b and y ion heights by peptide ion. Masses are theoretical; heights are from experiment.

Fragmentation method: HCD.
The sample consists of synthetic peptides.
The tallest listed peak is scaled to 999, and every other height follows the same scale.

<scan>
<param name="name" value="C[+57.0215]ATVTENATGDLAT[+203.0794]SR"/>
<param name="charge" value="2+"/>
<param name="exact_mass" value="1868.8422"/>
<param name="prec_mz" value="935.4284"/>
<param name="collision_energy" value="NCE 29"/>
<masses>175.119 232.075 262.151 333.123 432.191 533.239 637.315 750.399 776.324 847.361 865.426 922.448 948.409 1023.495 1094.532 1208.575 1337.618 1438.666 1537.734</masses>
<heights>70 559 240 999 260 230 50 90 60 240 50 310 50 410 210 410 250 569 130</heights>
<assignment>"y1" "b2" "y2" "b3" "b4" "b5" "y4" "y5" "b7" "b8" "y6" "y7" "b9" "y8" "y9" "y10" "y11" "y12" "y13"</assignment>
</scan>

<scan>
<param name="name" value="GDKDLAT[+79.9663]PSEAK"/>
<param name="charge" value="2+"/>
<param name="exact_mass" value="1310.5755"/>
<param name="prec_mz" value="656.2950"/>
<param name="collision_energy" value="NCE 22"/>
<masses>147.113 218.150 301.151 347.193 416.178 529.262 531.277 570.271 600.299 627.784 712.291 781.313 783.328 896.412 1011.439 1094.440 1165.477</masses>
<heights>90 300 100 100 250 350 999 549 500 80 420 120 340 220 330 190 150</heights>
<assignment>"y1" "y2" "b3" "y3" "b4" "b5" "y5" "y10²⁺" "b6" "y11²⁺" "y6" "b7" "y7" "y8" "y9" "b10" "b11"</assignment>
</scan>

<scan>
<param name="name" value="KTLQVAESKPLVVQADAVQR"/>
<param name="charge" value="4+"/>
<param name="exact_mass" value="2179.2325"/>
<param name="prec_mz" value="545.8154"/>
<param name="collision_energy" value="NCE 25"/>
<masses>175.119 201.627 237.145 285.684 294.659 303.178 321.203 330.177 343.234 394.206 402.246 443.741 465.285 471.293 473.283 507.971 531.651 570.361 588.310 598.356 641.398 647.890 659.347 697.424 761.454 770.441 787.406 796.972 805.947 854.486 855.481 857.473 886.474 890.004 985.568</masses>
<heights>40 10 20 10 40 140 30 30 20 70 190 50 50 100 270 40 40 220 490 170 110 999 719 589 200 110 250 20 30 80 40 50 20 40 20</heights>
<assignment>"y1" "y3²⁺" "y4²⁺" "b5²⁺" "y5²⁺" "y2" "b6²⁺" "y6²⁺" "b3" "y7²⁺" "y3" "y8²⁺" "b13³⁺" "b4" "y4" "b14³⁺" "b15³⁺" "b5" "y5" "b11²⁺" "b6" "b12²⁺" "y6" "b13²⁺" "b14²⁺" "b7" "y7" "b15²⁺" "y15²⁺" "b16²⁺" "y16²⁺" "b8" "y8" "b17²⁺" "b9"</assignment>
</scan>

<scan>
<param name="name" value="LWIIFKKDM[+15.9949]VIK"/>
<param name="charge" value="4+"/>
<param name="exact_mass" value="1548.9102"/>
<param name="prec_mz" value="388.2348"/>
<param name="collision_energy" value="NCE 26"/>
<masses>147.113 260.197 300.171 359.265 375.215 379.895 413.255 417.590 439.262 479.616 506.301 512.797 569.339 621.328 625.881 645.868 749.423 877.518 1024.586</masses>
<heights>170 80 230 20 40 60 60 240 160 300 40 529 999 70 410 40 160 90 80</heights>
<assignment>"y1" "y2" "b2" "y3" "y6²⁺" "y9³⁺" "b3" "y10³⁺" "y7²⁺" "y11³⁺" "y4" "y8²⁺" "y9²⁺" "y5" "y10²⁺" "b10²⁺" "y6" "y7" "y8"</assignment>
</scan>

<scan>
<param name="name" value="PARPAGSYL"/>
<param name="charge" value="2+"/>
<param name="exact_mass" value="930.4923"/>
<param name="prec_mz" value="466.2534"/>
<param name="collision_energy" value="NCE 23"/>
<masses>132.102 169.097 295.165 319.174 325.198 382.197 400.706 439.219 493.288 550.310 607.309 637.342 763.410 800.405 834.447</masses>
<heights>460 40 320 130 130 10 609 10 60 90 110 869 80 999 100</heights>
<assignment>"y1" "b2" "y2" "b7²⁺" "b3" "y3" "b8²⁺" "y4" "b5" "b6" "y6" "b7" "y7" "b8" "y8"</assignment>
</scan>